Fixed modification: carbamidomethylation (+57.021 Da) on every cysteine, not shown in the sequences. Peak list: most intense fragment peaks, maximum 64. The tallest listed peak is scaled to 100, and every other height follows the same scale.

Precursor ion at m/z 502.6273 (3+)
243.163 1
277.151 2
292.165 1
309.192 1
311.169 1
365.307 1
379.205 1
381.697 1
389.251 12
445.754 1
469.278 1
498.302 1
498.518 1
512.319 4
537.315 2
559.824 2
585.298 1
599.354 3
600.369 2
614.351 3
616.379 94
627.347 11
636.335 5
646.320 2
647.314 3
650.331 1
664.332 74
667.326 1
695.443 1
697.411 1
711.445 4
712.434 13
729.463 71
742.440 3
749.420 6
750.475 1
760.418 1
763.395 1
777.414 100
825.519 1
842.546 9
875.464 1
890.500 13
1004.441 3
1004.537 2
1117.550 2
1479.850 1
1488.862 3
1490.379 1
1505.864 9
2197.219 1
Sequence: KSDGIYIINLK[hydroxyisobutyryl]R, probability 0.40
Annotated peaks: 777.414 [b7], 616.379 [y4], 664.332 [b6], 729.463 [y5], 712.434 [y5-NH3], 890.500 [b8], 389.251 [y2], 842.546 [y6], 1505.864 [precursor], 749.420 [a7], 636.335 [a6], 599.354 [y4-NH3], 646.320 [b6-H2O], 1004.537 [b9], 825.519 [y6-NH3], 445.754 [b8^2]

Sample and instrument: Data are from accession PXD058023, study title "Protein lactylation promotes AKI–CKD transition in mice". Organism of origin: Mus musculus. Sample details: material: kidney. The enzyme used for digestion was trypsin. Tandem mass spectra were obtained on timsTOF Pro. The software merged each recognised isotope cluster into one peak at charge 1.